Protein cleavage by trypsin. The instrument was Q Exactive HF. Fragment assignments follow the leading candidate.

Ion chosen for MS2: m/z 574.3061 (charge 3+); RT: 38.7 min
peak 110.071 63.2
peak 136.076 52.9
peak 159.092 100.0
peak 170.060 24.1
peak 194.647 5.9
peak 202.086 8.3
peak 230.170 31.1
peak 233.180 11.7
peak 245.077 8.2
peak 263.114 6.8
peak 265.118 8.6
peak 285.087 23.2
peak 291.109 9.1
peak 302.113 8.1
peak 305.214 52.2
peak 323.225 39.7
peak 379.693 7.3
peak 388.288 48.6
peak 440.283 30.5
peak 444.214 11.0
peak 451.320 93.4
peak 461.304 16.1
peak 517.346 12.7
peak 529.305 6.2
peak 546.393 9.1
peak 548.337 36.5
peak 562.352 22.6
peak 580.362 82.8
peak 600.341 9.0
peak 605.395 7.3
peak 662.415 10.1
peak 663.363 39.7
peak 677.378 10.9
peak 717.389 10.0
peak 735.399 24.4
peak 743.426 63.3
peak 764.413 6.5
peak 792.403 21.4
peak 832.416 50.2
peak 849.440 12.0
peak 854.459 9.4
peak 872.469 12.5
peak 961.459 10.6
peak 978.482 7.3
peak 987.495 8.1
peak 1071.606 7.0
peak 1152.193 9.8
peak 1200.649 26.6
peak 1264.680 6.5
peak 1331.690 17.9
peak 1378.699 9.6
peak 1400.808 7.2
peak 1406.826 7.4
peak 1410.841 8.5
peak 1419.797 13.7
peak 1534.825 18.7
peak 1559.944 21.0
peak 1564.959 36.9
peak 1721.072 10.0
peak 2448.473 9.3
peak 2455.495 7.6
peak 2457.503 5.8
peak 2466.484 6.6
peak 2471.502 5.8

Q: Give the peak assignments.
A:
imm(Y) 136.076
imm(W) 159.092
DE internal 245.077
b2 302.113
tag ion 305.214
y1 451.320
DK[+304.2071] internal 548.337
y2-H2O 562.352
y2 580.362
DK[+304.2071]D internal 663.363
K[+304.2071]DE internal 677.378
b3-NH3 717.389
y3 743.426
DK[+304.2071]DE internal 792.403
b4-NH3 832.416
b4 849.440
y4-H2O 854.459
y4 872.469
b5-NH3 961.459
b5 978.482
y5 987.495
y6 1419.797
y7 1534.825

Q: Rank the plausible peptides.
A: WDK[+304.2071]DEYEK[+304.2071] - near certain

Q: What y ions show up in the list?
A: y1, y2, y3, y4, y5, y6 and y7.